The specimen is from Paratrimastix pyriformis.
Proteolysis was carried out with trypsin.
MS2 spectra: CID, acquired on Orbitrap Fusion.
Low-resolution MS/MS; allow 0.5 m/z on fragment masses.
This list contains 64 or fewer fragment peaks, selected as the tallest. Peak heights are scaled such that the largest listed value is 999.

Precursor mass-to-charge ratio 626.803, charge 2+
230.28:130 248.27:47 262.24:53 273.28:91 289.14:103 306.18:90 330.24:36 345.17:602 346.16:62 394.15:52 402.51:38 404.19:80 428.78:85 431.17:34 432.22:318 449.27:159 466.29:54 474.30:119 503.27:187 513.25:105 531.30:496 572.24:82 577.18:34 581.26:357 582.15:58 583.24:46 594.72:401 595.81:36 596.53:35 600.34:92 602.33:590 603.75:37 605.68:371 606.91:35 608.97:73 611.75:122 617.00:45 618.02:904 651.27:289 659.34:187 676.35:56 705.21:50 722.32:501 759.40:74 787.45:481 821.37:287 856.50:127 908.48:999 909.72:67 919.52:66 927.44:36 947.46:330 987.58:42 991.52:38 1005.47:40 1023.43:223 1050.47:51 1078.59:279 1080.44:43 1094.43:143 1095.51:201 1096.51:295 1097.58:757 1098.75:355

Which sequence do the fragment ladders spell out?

The precursor is at m/z 626.803, its charge is 2+, and its neutral mass is 1251.591 Da.

y ladder, starting at 19.018 for water plus a proton, read from the C-terminus:
y2 306.18: +287.16 = a gap consistent with M + R, or T + W
y3 466.29: +160.11 = C(+57.02)
y5 651.27: +184.98 = a gap consistent with A + N, or G + Q
y6 722.32: +71.05 = A
y7 821.37: +99.05 = V
y8 908.48: +87.11 = S
Intact peptide (MH+) less the final y ion: 344.12 = D with the terminal +229.16

b series | from N-terminus | start H+ (1.007):
b1 345.17: +344.16 = D with the terminal +229.16
b2 432.22: +87.05 = S
b3 531.30: +99.08 = V
b4 602.33: +71.03 = A
b5 659.34: +57.01 = G
b6 787.45: +128.11 = Q
b7 947.46: +160.01 = C(+57.02)
b8 1078.59: +131.13 = M
What is left from the last b ion to MH+ less water: 156.00 = R

Peptide matched to the spectrum: [TMT6plex]-DSVAGQC[Carbamidomethyl]MR, computed mass 1251.590 Da.

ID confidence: 99%
Peak identities: 306.18 is y2, 466.29 is y3, 651.27 is y5, 722.32 is y6, 821.37 is y7, 908.48 is y8, 345.17 is b1, 432.22 is b2, 531.30 is b3, 602.33 is b4, 659.34 is b5, 787.45 is b6, 947.46 is b7, 1078.59 is b8, 289.14 is y2-NH3, 577.18 is y4-NH3, 705.21 is y6-NH3, 513.25 is b3-H2O, 404.19 is a2, 503.27 is a3, 759.40 is a6, 919.52 is a7, 1050.47 is a8, 618.02 is precursor-H2O++